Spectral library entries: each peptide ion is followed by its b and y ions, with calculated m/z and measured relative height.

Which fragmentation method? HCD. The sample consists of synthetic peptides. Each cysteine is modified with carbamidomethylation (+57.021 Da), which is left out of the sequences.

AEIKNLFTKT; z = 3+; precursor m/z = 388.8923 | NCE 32
BEGIN PEAKS
'851.499': 283 y7
'723.404': 477 y6
'669.393': 178 b6
'609.361': 175 y5
'556.309': 547 b5
'496.277': 624 y4
'482.795': 85 y8(2+)
'426.253': 197 y7(2+)
'362.205': 73 y6(2+)
'349.208': 601 y3
'314.171': 140 b3
'248.160': 999 y2
'201.087': 778 b2
'120.066': 304 y1
END PEAKS

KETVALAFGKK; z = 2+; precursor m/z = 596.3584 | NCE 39
BEGIN PEAKS
'1063.615': 619 y10
'1045.604': 143 b10
'934.572': 999 y9
'833.524': 409 y8
'734.456': 959 y7
'713.419': 125 b7
'663.419': 547 y6
'642.382': 88 b6
'550.335': 779 y5
'529.298': 95 b5
'479.298': 947 y4
'458.261': 67 b4
'359.193': 116 b3
'332.229': 745 y3
'275.208': 425 y2
'258.145': 490 b2
'147.113': 694 y1
END PEAKS

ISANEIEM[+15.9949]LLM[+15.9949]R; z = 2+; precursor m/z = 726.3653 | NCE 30
BEGIN PEAKS
'1338.639': 130 y11
'1251.607': 152 y10
'1180.570': 208 y9
'1130.576': 8 b10
'1066.527': 261 y8
'1017.492': 40 b9
'937.485': 648 y7
'904.408': 39 b8
'824.400': 999 y6
'757.373': 15 b7
'695.358': 305 y5
'669.823': 52 y11(2+)
'628.330': 59 b6
'626.307': 61 y10(2+)
'590.789': 78 y9(2+)
'548.323': 204 y4
'533.767': 8 y8(2+)
'515.246': 276 b5
'469.246': 36 y7(2+)
'435.238': 258 y3
'412.704': 9 y6(2+)
'386.203': 99 b4
'322.154': 269 y2
'272.160': 37 b3
'201.123': 240 b2
'175.119': 182 y1
END PEAKS